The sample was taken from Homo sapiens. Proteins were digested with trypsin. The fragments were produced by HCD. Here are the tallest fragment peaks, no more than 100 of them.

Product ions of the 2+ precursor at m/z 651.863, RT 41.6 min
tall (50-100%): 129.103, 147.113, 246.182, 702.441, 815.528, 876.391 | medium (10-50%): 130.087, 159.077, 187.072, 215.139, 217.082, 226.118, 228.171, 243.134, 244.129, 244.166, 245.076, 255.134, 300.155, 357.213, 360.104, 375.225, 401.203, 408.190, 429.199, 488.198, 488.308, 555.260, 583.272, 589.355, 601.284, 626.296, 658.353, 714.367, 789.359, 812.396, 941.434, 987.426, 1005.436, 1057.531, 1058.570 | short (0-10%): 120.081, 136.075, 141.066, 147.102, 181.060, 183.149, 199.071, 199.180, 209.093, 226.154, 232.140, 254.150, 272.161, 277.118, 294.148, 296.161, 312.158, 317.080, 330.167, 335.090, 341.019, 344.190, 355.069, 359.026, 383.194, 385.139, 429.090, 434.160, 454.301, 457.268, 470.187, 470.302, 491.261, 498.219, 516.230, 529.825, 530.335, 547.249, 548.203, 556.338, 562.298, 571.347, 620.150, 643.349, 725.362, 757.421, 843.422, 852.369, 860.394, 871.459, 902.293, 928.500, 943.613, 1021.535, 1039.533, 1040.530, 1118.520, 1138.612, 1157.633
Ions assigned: [(147.113, "y1 +K"), (246.182, "y2 +V"), (375.225, "y3 +E"), (488.308, "y4 +I"), (589.355, "y5 +T"), (702.441, "y6 +L"), (815.528, "y7 +I"), (943.613, "y8 +K"), (529.825, "y9²⁺ +D"), (245.076, "b2 +N(+0.98)E"), (360.104, "b3 +D"), (488.198, "b4 +K"), (601.284, "b5 +I"), (714.367, "b6 +L"), (928.500, "b8 +TI"), (129.103, "y1-H2O"), (130.087, "y1-NH3"), (228.171, "y2-H2O"), (357.213, "y3-H2O"), (470.302, "y4-H2O"), (571.347, "y5-H2O"), (470.187, "b4-H2O"), (583.272, "b5-H2O"), (1039.533, "b9-H2O"), (217.082, "a2"), (643.349, "precursor-NH3²⁺"), (215.139, "internal-LT"), (243.134, "internal-IE"), (244.129, "internal-DK"), (457.268, "internal-LTIE"), (1040.530, "b9-H2O 13C")]
Shortlist:
* N(+0.98)EDKILTIEVK: secure
PTMs: deamidation on N1
Matched intensity: 55%
Cleavages seen: 9 of 10
Protein: DnaJ homolog subfamily B member 1 (DNAJB1, P25685)
Position in protein: 199-209
Species: Homo sapiens
Neutral mass: 1301.711 Da
Stretches of unproven order: N1-E2